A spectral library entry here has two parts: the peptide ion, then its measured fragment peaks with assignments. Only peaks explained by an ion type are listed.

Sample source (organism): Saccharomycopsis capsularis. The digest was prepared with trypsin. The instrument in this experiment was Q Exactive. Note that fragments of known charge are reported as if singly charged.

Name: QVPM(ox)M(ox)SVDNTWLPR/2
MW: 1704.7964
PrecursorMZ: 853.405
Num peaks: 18
159.092 5 immonium W
175.118 12 y1
200.139 47 a2
210.124 16 b2-H2O
228.134 8 b2
255.145 7 y2-NH3
385.255 31 y3
392.129 16 int PM(ox)M(ox)
479.163 5 int PM(ox)M(ox)S
571.333 8 y4
672.376 5 y5
731.334 4 y12-NH3^2
786.428 30 y6
901.452 25 y7
1087.541 33 y9
1234.584 13 y10
1414.671 100 y12-CH4SO
1478.672 98 y12
Certainty: near certain